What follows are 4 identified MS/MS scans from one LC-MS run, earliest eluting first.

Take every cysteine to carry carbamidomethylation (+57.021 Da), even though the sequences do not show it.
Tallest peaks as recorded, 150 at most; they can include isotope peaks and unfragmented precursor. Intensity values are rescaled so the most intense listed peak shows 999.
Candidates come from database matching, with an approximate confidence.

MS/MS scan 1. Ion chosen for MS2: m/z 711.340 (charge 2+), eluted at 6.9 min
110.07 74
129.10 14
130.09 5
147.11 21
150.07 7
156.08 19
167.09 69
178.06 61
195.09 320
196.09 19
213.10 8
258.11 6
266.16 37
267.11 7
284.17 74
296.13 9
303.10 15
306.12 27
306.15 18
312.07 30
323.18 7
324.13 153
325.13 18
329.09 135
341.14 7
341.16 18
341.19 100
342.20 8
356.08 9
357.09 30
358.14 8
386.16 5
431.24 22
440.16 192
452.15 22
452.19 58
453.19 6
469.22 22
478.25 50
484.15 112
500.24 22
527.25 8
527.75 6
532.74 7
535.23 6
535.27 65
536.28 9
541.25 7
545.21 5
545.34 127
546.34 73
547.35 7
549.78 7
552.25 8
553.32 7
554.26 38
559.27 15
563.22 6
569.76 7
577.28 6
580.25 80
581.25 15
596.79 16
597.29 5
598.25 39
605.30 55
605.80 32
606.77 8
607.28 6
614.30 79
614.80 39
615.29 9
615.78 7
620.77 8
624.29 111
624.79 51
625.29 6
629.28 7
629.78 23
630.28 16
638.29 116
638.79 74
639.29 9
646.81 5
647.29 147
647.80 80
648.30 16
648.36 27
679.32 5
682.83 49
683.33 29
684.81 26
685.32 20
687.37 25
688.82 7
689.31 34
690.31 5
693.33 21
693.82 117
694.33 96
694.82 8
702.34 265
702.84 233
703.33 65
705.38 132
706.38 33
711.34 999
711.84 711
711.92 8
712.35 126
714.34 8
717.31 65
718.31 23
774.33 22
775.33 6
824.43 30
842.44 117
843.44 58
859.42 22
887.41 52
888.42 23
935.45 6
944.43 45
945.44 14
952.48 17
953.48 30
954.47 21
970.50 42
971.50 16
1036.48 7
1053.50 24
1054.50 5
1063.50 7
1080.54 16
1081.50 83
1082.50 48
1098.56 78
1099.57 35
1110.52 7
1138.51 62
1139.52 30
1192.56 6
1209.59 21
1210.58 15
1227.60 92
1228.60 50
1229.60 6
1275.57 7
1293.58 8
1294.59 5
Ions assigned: 147.11 [y1 +K] | 284.17 [y2 +H] | 341.19 [y3 +G] | 478.25 [y4 +H] | 535.27 [y5 +G] | 648.36 [y6 +L] | 705.38 [y7 +G] | 842.44 [y8 +H] | 970.50 [y9 +Q] | 1098.56 [y10 +Q] | 549.78 [y10(2+)] | 1227.60 [y11 +E] | 614.30 [y11(2+)] | 682.83 [y12(2+) +H] | 195.09 [b2 +GH] | 324.13 [b3 +E] | 452.19 [b4 +Q] | 580.25 [b5 +Q] | 717.31 [b6 +H] | 774.33 [b7 +G] | 887.41 [b8 +L] | 944.43 [b9 +G] | 541.25 [b10(2+) +H] | 1138.51 [b11 +G] | 569.76 [b11(2+)] | 1275.57 [b12 +H] | 638.29 [b12(2+)] | 129.10 [y1-H2O] | 130.09 [y1-NH3] | 266.16 [y2-H2O] | 323.18 [y3-H2O] | 953.48 [y9-NH3] | 1209.59 [y11-H2O] | 605.30 [y11-H2O(2+)] | 306.12 [b3-H2O] | 563.22 [b5-NH3] | 532.74 [b10-NH3(2+)] | 629.28 [b12-H2O(2+)] | 629.78 [b12-NH3(2+)] | 167.09 [a2] | 296.13 [a3] | 552.25 [a5] | 689.31 [a6] | 859.42 [a8] | 1110.52 [a11] | 702.34 [precursor-H2O(2+)] | 711.34 [precursor(2+)] | 258.11 [internal EQ] | 267.11 [internal HE] | 386.16 [internal EQQ] | 110.07 [Imm-H] | 196.09 [b2 M+1] | 325.13 [b3 M+1] | 342.20 [y3 M+1] | 453.19 [b4 M+1] | 536.28 [y5 M+1] | 581.25 [b5 M+1] | 605.80 [y11-H2O(2+) M+1] | 614.80 [y11(2+) M+1] | 630.28 [b12-NH3(2+) M+1] | 638.79 [b12(2+) M+1] | 639.29 [b12(2+) M+2] | 683.33 [y12(2+) M+1] | 690.31 [a6 M+1] | 702.84 [precursor-H2O(2+) M+1] | 703.33 [precursor-H2O(2+) M+2] | 706.38 [y7 M+1] | 711.84 [precursor(2+) M+1] | 712.35 [precursor(2+) M+2] | 718.31 [b6 M+1] | 775.33 [b7 M+1] | 843.44 [y8 M+1] | 888.42 [b8 M+1] | 945.44 [b9 M+1] | 954.47 [y9-NH3 M+1] | 971.50 [y9 M+1] | 1099.57 [y10 M+1] | 1139.52 [b11 M+1] | 1210.58 [y11-H2O M+1] | 1228.60 [y11 M+1] | 1229.60 [y11 M+2]
Peptide: GHEQQHGLGHGHK (0.90)
Chemical formula: C59H88N24O18
Calculated monoisotopic mass: 1420.6708 Da
Share of listed intensity explained: 71%
Order taken from the database: none

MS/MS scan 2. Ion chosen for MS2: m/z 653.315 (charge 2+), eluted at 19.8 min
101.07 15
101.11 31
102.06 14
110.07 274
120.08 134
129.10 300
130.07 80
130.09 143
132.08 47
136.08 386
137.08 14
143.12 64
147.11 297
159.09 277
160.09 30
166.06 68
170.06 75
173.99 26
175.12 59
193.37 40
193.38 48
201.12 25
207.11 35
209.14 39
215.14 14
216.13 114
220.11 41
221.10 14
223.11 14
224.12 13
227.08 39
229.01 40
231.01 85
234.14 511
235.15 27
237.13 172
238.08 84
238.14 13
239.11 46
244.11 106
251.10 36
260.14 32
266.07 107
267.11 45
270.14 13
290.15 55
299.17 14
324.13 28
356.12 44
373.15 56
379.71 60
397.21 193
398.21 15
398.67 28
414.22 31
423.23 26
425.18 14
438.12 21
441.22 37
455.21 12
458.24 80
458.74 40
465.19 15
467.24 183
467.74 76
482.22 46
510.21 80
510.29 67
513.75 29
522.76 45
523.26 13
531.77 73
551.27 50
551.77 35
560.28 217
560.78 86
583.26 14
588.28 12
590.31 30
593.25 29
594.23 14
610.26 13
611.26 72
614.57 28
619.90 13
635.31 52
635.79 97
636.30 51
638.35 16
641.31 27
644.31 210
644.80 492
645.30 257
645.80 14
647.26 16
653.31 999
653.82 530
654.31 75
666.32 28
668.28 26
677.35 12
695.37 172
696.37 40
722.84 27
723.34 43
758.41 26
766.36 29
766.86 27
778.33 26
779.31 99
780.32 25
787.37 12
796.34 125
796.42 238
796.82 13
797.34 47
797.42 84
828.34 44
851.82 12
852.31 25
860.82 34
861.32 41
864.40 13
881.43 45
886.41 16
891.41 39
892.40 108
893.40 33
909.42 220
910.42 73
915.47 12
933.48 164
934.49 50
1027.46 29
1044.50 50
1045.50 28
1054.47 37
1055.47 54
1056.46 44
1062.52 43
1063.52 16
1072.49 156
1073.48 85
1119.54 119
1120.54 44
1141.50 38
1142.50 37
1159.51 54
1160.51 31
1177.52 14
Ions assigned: 147.11 [y1 +K] | 234.14 [y2 +S] | 397.21 [y3 +Y] | 510.29 [y4 +L] | 638.35 [y5 +Q] | 695.37 [y6 +G] | 796.42 [y7 +T] | 933.48 [y8 +H] | 467.24 [y8(2+)] | 1062.52 [y9 +E] | 531.77 [y9(2+)] | 1119.54 [y10 +G] | 560.28 [y10(2+)] | 244.11 [b2 +WG] | 373.15 [b3 +E] | 510.21 [b4 +H] | 611.26 [b5 +T] | 668.28 [b6 +G] | 796.34 [b7 +Q] | 398.67 [b7(2+)] | 909.42 [b8 +L] | 455.21 [b8(2+)] | 1072.49 [b9 +Y] | 1159.51 [b10 +S] | 129.10 [y1-H2O] | 130.09 [y1-NH3] | 216.13 [y2-H2O] | 915.47 [y8-H2O] | 458.24 [y8-H2O(2+)] | 522.76 [y9-H2O(2+)] | 551.27 [y10-H2O(2+)] | 593.25 [b5-H2O] | 778.33 [b7-H2O] | 779.31 [b7-NH3] | 891.41 [b8-H2O] | 892.40 [b8-NH3] | 1054.47 [b9-H2O] | 1055.47 [b9-NH3] | 1141.50 [b10-H2O] | 482.22 [a4] | 583.26 [a5] | 881.43 [a8] | 644.31 [precursor-H2O(2+)] | 644.80 [precursor-NH3(2+)] | 653.31 [precursor(2+)] | 221.10 [internal HT-H2O] | 223.11 [internal YS-CO] | 239.11 [internal HT] | 251.10 [internal YS] | 267.11 [internal EH] | 299.17 [internal GQL] | 324.13 [internal GEH] | 425.18 [internal GEHT] | 101.07 [Imm-Q] | 101.11 [Imm-K] | 102.06 [Imm-E] | 110.07 [Imm-H] | 136.08 [Imm-Y] | 159.09 [Imm-W] | 137.08 [Imm-Y M+1] | 160.09 [Imm-W M+1] | 235.15 [y2 M+1] | 398.21 [y3 M+1] | 458.74 [y8-H2O(2+) M+1] | 467.74 [y8(2+) M+1] | 523.26 [y9-H2O(2+) M+1] | 551.77 [y10-H2O(2+) M+1] | 560.78 [y10(2+) M+1] | 645.30 [precursor-NH3(2+) M+1] | 645.80 [precursor-NH3(2+) M+2] | 653.82 [precursor(2+) M+1] | 696.37 [y6 M+1] | 780.32 [b7-NH3 M+1] | 797.34 [b7 M+1] | 797.42 [y7 M+1] | 893.40 [b8-NH3 M+1] | 910.42 [b8 M+1] | 934.49 [y8 M+1] | 1056.46 [b9-NH3 M+1] | 1063.52 [y9 M+1] | 1073.48 [b9 M+1] | 1120.54 [y10 M+1] | 1142.50 [b10-H2O M+1] | 1160.51 [b10 M+1]
Peptide: WGEHTGQLYSK (0.99)
Chemical formula: C59H84N16O18
Calculated monoisotopic mass: 1304.6149 Da
Share of listed intensity explained: 77%
Order taken from the database: none

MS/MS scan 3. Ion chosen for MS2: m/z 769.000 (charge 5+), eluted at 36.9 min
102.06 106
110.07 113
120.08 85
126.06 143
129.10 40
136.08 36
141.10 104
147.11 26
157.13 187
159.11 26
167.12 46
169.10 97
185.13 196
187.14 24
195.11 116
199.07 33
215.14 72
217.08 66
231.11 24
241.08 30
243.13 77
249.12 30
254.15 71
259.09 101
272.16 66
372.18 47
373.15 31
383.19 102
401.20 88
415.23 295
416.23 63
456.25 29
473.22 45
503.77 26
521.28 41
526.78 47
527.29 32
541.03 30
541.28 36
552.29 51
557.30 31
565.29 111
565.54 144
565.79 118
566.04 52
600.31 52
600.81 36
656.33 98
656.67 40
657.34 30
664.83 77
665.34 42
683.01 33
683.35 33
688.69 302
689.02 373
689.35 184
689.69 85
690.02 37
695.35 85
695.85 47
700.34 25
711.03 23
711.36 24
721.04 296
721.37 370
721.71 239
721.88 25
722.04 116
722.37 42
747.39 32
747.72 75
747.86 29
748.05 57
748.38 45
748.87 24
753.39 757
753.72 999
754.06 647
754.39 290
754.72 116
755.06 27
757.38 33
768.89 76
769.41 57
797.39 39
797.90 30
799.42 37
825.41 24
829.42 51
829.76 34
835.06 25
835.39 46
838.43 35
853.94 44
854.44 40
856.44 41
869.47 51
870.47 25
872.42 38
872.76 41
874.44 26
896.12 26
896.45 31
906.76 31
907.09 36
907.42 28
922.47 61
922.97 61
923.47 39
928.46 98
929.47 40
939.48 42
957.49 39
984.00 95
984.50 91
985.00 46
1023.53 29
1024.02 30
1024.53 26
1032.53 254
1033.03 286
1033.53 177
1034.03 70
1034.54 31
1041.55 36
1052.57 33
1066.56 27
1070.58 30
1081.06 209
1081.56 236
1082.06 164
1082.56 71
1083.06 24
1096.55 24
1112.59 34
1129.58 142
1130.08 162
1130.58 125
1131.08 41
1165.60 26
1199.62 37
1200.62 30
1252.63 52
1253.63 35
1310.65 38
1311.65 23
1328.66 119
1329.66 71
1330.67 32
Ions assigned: 147.11 [y1 +K] | 415.23 [y4 +PGN] | 552.29 [y5 +H] | 1066.56 [y10] | 1252.63 [y12 +GE] | 695.35 [y13(2+) +H] | 984.00 [y18(2+)] | 1032.53 [y19(2+) +P] | 688.69 [y19(3+)] | 1081.06 [y20(2+) +P] | 721.04 [y20(3+)] | 1129.58 [y21(2+) +P] | 753.39 [y21(3+)] | 185.13 [b2 +AL] | 272.16 [b3 +S] | 401.20 [b4 +E] | 656.33 [b7 +PSA] | 757.38 [b8 +T] | 856.44 [b9 +V] | 957.49 [b10 +T] | 1070.58 [b11 +I] | 1199.62 [b12 +E] | 1328.66 [b13 +E] | 129.10 [y1-H2O] | 167.12 [b2-H2O] | 254.15 [b3-H2O] | 383.19 [b4-H2O] | 939.48 [b10-H2O] | 1052.57 [b11-H2O] | 1310.65 [b13-H2O] | 157.13 [a2] | 141.10 [internal AP-CO] | 169.10 [internal AP] | 187.14 [internal TI-CO] | 195.11 [internal PP] | 199.07 [internal SE-H2O] | 215.14 [internal TI] | 217.08 [internal SE] | 241.08 [internal EE-H2O] | 243.13 [internal IE] | 259.09 [internal EE] | 372.18 [internal IEE] | 456.25 [internal PSATV] | 473.22 [internal TIEE] | 557.30 [internal PSATVT] | 102.06 [Imm-E] | 110.07 [Imm-H] | 416.23 [y4 M+1] | 657.34 [b7 M+1] | 689.02 [y19(3+) M+1] | 689.35 [y19(3+) M+2] | 689.69 [y19(3+) M+3] | 695.85 [y13(2+) M+1] | 721.37 [y20(3+) M+1] | 721.71 [y20(3+) M+2] | 722.04 [y20(3+) M+3] | 753.72 [y21(3+) M+1] | 754.06 [y21(3+) M+2] | 754.39 [y21(3+) M+3] | 984.50 [y18(2+) M+1] | 985.00 [y18(2+) M+2] | 1033.03 [y19(2+) M+1] | 1033.53 [y19(2+) M+2] | 1034.03 [y19(2+) M+3] | 1081.56 [y20(2+) M+1] | 1082.06 [y20(2+) M+2] | 1082.56 [y20(2+) M+3] | 1130.08 [y21(2+) M+1] | 1130.58 [y21(2+) M+2] | 1131.08 [y21(2+) M+3] | 1200.62 [b12 M+1] | 1253.63 [y12 M+1] | 1311.65 [b13-H2O M+1] | 1329.66 [b13 M+1] | 1330.67 [b13 M+2]
Peptide: ALSEPSATVTIEELAAPPPPVLMHHGESSQVLHPGNK (0.99)
Chemical formula: C169H270N46O54S
Calculated monoisotopic mass: 3839.9516 Da
Share of listed intensity explained: 75%
Order taken from the database: A1-L2, P5-A7, L14-A16, P20-H24, G26-E27, S28-L32, P34-N36

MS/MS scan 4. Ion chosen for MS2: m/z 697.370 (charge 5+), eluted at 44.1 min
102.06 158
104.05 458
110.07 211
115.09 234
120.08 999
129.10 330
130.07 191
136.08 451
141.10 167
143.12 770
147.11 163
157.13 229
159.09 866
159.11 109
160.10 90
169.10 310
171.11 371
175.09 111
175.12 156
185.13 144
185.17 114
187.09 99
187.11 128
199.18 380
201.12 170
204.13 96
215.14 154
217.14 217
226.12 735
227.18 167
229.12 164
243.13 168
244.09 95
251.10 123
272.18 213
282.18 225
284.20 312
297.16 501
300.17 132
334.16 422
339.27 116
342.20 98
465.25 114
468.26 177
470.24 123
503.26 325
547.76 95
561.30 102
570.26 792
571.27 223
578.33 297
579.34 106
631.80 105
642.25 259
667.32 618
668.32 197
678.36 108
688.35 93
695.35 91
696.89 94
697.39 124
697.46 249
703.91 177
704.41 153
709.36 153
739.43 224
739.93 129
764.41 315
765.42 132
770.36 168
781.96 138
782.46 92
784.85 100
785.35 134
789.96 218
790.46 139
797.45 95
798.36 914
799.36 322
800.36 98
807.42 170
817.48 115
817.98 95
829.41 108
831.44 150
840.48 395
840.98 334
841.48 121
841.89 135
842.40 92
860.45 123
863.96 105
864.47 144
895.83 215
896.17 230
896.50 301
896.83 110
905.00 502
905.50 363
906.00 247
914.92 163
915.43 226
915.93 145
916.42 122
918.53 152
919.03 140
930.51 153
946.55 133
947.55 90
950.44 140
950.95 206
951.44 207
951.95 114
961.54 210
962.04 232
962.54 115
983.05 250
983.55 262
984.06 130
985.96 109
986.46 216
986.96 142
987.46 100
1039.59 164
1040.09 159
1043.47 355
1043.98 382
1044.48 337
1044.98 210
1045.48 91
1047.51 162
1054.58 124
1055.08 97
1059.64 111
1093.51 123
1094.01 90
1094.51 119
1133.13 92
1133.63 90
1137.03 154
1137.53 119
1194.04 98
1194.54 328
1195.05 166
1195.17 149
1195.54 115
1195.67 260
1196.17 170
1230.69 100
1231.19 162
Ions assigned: 147.11 [y1 +K] | 204.13 [y2 +G] | 470.24 [y4 +HE] | 946.55 [y8] | 1059.64 [y9 +L] | 703.91 [y12(2+) +YAL] | 739.43 [y13(2+) +A] | 789.96 [y14(2+) +T] | 840.48 [y15(2+) +T] | 905.00 [y16(2+) +E] | 961.54 [y17(2+) +I] | 1054.58 [y18(2+) +W] | 1195.17 [y21(2+) +PAL] | 1230.69 [y22(2+) +A] | 895.83 [y24(3+) +PQ] | 570.26 [b5] | 667.32 [b6 +P] | 334.16 [b6(2+)] | 798.36 [b7 +M] | 547.76 [b10(2+) +PQA] | 631.80 [b12(2+) +PA] | 688.35 [b13(2+) +L] | 129.10 [y1-H2O] | 187.11 [y2-NH3] | 829.41 [b15-NH3(2+)] | 770.36 [a7] | 282.18 [internal PAL] | 297.16 [internal PQA] | 465.25 [internal PQAPA] | 468.26 [internal PALW] | 578.33 [internal PQAPAL] | 102.06 [Imm-E] | 104.05 [Imm-M] | 110.07 [Imm-H] | 136.08 [Imm-Y] | 159.09 [Imm-W] | 160.10 [Imm-W M+1] | 571.27 [b5 M+1] | 579.34 [internal PQAPAL M+1] | 668.32 [b6 M+1] | 704.41 [y12(2+) M+1] | 739.93 [y13(2+) M+1] | 790.46 [y14(2+) M+1] | 799.36 [b7 M+1] | 800.36 [b7 M+2] | 840.98 [y15(2+) M+1] | 841.48 [y15(2+) M+2] | 896.17 [y24(3+) M+1] | 896.50 [y24(3+) M+2] | 896.83 [y24(3+) M+3] | 905.50 [y16(2+) M+1] | 906.00 [y16(2+) M+2] | 947.55 [y8 M+1] | 962.04 [y17(2+) M+1] | 962.54 [y17(2+) M+2] | 1055.08 [y18(2+) M+1] | 1195.67 [y21(2+) M+1] | 1196.17 [y21(2+) M+2] | 1231.19 [y22(2+) M+1]
Peptide: RNPSDPMPQAPALWIETTAYALLHLLLHEGK (0.98)
Chemical formula: C159H248N42O44S
Calculated monoisotopic mass: 3481.8180 Da
Share of listed intensity explained: 46%
Order taken from the database: R1-D5, P8-Q9, P11-A12, Y20-L22, H24-L27, H28-E29

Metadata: Taxon: Homo sapiens. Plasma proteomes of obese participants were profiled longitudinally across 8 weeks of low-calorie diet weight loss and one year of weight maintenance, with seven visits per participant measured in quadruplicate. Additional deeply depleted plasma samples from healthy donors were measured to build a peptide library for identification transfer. Sample details: material: blood plasma. Fragment ions were generated by HCD.